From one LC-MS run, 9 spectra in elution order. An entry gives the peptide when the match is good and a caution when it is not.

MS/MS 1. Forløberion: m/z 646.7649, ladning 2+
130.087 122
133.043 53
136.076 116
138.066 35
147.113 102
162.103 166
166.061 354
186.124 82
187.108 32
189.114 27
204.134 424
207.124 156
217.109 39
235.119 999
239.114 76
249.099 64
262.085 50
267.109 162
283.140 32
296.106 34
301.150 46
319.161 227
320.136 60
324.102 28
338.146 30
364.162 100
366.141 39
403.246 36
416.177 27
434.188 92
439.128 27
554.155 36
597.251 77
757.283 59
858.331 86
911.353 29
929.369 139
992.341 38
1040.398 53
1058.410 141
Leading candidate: PHEATC(+57.02)YDDGK (confidence 99%)
Modified residues: carbamidomethylation on C6 | Chemical formula: C53H77N15O21S | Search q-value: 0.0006 | Organism: Equus caballus | Stretches of unproven order: P1-H2
Ion assignments:
130.087	y1-NH3
133.043	immonium C(cam)
136.076	immonium Y
147.113	y1
186.124	y2-H2O
187.108	y2-NH3
204.134	y2
207.124	a2
217.109	b2-H2O
235.119	b2
239.114	internal-HE-CO
249.099	internal-HE-H2O
262.085	internal-TC(+57.02)
267.109	internal-HE
296.106	internal-C(+57.02)Y-CO
301.150	y3-H2O
319.161	y3
320.136	internal-HEA-H2O
324.102	internal-C(+57.02)Y
338.146	internal-HEA
364.162	b3
416.177	y4-H2O
434.188	y4
439.128	internal-C(+57.02)YD
554.155	internal-C(+57.02)YDD
597.251	y5
757.283	y6
858.331	y7
911.353	y8-H2O
929.369	y8
1040.398	y9-H2O
1058.410	y9

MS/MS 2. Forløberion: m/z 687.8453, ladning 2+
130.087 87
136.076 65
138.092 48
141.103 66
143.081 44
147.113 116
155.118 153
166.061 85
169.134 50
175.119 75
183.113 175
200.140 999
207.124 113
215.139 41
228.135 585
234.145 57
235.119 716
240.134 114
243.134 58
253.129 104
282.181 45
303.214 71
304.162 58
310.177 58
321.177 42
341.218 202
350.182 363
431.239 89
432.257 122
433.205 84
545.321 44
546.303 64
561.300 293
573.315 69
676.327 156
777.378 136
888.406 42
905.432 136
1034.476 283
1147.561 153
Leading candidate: NLIEQTN(+0.98)EERK (confidence 99%)
Modified residues: deamidation on N7 | Chemical formula: C56H95N17O23 | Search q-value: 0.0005 | Organism: Equus caballus | Stretches of unproven order: N1-L2
Ion assignments:
130.087	y1-NH3
147.113	y1
200.140	a2
215.139	internal-IE-CO
228.135	b2
243.134	internal-IE
303.214	y2
341.218	b3
432.257	y3
561.300	y4
676.327	y5
777.378	y6
888.406	y7-NH3
905.432	y7
1034.476	y8
1147.561	y9

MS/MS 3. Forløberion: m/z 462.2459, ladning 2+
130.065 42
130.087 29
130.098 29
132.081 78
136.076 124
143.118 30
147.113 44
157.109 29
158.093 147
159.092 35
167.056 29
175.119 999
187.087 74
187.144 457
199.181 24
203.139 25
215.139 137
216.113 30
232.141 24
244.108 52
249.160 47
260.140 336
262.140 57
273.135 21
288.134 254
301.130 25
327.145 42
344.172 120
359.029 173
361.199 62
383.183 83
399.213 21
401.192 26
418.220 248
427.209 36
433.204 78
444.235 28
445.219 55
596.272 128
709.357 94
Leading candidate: TLIYGNN(+0.98)K (confidence 65%); alternatively TLIYGDNK (confidence 30%)
Ion assignments for the leading candidate:
130.087	y1-NH3
136.076	immonium Y
147.113	y1
187.144	a2
215.139	b2
262.140	y2
433.204	y4
596.272	y5
709.357	y6

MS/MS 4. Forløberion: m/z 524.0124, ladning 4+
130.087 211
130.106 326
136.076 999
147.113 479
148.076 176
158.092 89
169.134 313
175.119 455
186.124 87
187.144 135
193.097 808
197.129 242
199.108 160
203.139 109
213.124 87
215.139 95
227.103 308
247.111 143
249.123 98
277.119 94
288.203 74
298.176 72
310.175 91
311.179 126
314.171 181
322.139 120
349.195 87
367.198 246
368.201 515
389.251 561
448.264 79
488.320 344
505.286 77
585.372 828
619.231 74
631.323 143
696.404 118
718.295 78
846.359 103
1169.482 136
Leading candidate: (+57.02)-YTC(+57.02)HVQHEGLPEPVTLR (confidence 75%)
Ion assignments:
136.076	immonium Y
158.092	y1-NH3
169.134	internal-PV-CO
175.119	y1
186.124	y3-H2O²⁺
187.144	internal-TL-CO
193.097	a1
197.129	internal-PV
199.108	internal-PE-CO
215.139	internal-TL
227.103	internal-PE
288.203	y2
298.176	internal-PVT
322.139	b2
349.195	y6-NH3²⁺
389.251	y3
488.320	y4
585.372	y5
619.231	b4
696.404	y6-H2O
718.295	b5
846.359	b6
1169.482	b9

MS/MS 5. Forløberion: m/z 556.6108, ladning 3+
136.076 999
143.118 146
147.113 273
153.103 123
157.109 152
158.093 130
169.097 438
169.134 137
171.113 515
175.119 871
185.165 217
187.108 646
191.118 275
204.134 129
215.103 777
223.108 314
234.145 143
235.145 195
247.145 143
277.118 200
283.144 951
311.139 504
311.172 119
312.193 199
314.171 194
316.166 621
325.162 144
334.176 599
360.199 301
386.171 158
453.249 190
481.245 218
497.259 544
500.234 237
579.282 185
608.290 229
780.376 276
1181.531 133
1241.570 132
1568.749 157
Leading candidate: VDVLPVNLPGEHGQR + a calcium ion in place of two protons (+37.947 Da) (site open) (confidence 90%)
Organism: Equus caballus
Ion assignments:
157.109	y1-H2O
158.093	y1-NH3
175.119	y1
187.108	a2
215.103	b2
311.172	internal-PVN
314.171	b3
360.199	y3
497.259	y4
1241.570	y11
1568.749	y14

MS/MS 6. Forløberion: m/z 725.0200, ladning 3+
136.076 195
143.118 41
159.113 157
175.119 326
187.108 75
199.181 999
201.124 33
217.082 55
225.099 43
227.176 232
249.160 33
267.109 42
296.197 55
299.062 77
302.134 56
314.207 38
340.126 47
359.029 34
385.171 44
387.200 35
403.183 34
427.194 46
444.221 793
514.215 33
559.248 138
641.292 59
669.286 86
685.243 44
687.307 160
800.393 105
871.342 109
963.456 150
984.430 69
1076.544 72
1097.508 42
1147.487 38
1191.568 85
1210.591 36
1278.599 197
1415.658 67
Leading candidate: LISVDTEHSDIYLQN(+0.98)GPDR (confidence 99%)
Modified residues: deamidation on N15 | Chemical formula: C93H145N25O35 | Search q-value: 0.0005 | Organism: Equus caballus | Stretches of unproven order: V4-E7, P17-D18
Ion assignments:
136.076	immonium Y
159.113	internal-SV-CO
175.119	y1
187.108	internal-SV
199.181	a2
201.124	internal-IS
217.082	internal-DT
225.099	internal-HS
227.176	b2
267.109	internal-EH
296.197	b3-H2O
302.134	internal-SVD
314.207	b3
340.126	internal-HSD
387.200	y3
403.183	internal-SVDT
427.194	y4-NH3
444.221	y4
559.248	y5
687.307	y6
800.393	y7
963.456	y8
1076.544	y9
1097.508	b10
1191.568	y10
1210.591	b11
1278.599	y11
1415.658	y12

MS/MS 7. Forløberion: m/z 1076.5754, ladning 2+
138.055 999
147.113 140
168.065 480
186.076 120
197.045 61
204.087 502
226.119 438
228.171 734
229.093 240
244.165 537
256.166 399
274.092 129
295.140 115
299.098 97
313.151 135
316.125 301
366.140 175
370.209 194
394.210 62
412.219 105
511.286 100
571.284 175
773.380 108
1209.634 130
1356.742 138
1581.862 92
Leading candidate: (+57.02)-VVNNSPQPQSVVFDVQIPK (confidence 35%)
Ion assignments:
147.113	y1
228.171	a2
244.165	y2
256.166	b2
295.140	internal-SPQ-H2O
313.151	internal-SPQ
316.125	internal-NNS
370.209	b3
412.219	internal-PQSV
511.286	internal-PQSVV
571.284	b5
1356.742	y12
1581.862	y14

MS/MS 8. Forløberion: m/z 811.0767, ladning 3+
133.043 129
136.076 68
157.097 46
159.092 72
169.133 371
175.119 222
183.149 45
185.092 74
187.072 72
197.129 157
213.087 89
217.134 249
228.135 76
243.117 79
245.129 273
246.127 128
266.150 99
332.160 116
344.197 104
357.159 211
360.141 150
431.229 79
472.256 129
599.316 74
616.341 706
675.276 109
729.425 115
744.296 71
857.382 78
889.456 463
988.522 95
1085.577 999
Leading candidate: ADGSC(+57.02)ALLSPFVQPVC(+57.02)LPSSAVR (confidence 90%)
Modified residues: carbamidomethylation on C5 and carbamidomethylation on C16 | Chemical formula: C105H171N29O33S2 | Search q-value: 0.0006 | Organism: Equus caballus | Stretches of unproven order: A1-D2, G3-L7, L8-Q13, P18-V22
Ion assignments:
133.043	immonium C(cam)
157.097	internal-SP-CO
169.133	internal-PV-CO
175.119	y1
185.092	internal-SP
187.072	b2
197.129	internal-PV
217.134	internal-PF-CO
228.135	internal-VQ
245.129	internal-PF
332.160	internal-SPF
344.197	internal-PFV
357.159	internal-PVC(+57.02)
431.229	internal-SPFV
472.256	internal-PFVQ
599.316	y6-NH3
616.341	y6
675.276	b7
729.425	y7
857.382	b9-H2O
889.456	y8
988.522	y9
1085.577	y10

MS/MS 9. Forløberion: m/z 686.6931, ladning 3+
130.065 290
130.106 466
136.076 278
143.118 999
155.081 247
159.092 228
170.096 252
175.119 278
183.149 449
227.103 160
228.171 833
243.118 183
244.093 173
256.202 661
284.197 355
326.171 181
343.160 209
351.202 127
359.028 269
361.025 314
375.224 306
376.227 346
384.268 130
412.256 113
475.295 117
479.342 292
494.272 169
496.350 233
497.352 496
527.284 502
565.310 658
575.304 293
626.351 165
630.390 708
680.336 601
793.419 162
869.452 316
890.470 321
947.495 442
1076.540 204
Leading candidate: (+57.02)-LIQDVWGIEGPIDAAFTR (confidence 70%)
Ion assignments:
143.118	a1
155.081	internal-GP
159.092	immonium W
175.119	y1
244.093	internal-QD
256.202	a2
284.197	b2
326.171	internal-PID
343.160	internal-QDV
412.256	b3
494.272	y4
527.284	b4
565.310	y5
626.351	b5
680.336	y6
793.419	y7
869.452	b7
890.470	y8
947.495	y9
1076.540	y10

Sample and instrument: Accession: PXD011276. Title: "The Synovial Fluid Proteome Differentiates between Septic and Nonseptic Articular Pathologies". The analysed material came from Equus caballus. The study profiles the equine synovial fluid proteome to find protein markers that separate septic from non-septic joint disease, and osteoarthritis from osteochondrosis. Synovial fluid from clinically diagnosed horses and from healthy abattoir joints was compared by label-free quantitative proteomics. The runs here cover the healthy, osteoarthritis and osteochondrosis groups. The peptides result from digestion with trypsin. MS instrument: Q Exactive.